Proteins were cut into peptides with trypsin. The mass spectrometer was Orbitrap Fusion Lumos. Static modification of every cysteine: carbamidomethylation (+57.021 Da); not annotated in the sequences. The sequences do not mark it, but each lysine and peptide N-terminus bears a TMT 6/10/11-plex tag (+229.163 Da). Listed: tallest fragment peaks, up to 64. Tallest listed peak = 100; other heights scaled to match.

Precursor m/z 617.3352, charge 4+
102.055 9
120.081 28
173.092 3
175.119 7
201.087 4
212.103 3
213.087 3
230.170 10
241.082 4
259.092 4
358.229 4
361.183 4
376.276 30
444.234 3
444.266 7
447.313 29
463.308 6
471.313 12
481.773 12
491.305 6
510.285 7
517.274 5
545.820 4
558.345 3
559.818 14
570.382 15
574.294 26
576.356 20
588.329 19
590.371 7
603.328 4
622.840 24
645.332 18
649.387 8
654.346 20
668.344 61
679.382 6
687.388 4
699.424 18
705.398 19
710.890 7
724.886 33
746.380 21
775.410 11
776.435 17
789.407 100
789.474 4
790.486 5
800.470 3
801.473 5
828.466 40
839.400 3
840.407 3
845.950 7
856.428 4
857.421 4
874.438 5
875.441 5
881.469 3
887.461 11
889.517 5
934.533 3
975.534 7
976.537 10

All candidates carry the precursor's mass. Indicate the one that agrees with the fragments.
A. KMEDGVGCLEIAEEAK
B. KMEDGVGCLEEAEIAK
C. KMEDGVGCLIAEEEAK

Answer A: KMEDGVGCLEIAEEAK.

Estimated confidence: 99%
Fragment annotation: imm E = 102.055, int. AE-28 = 173.092, int. AE = 201.087, cleaved tag = 230.170, int. EE-18 = 241.082, int. EE = 259.092, y1 = 376.276, y2 = 447.313, b4^2+ = 481.773, b5^2+ = 510.285, y3-18 = 558.345, b6^2+ = 559.818, y3 = 576.356, b7^2+ = 588.329, b8^2+ = 668.344, y4-18 = 687.388, y4 = 705.398, b9^2+ = 724.886, y5 = 776.435, b10^2+ = 789.407, b11^2+ = 845.950, b12^2+ = 881.469, y6 = 889.517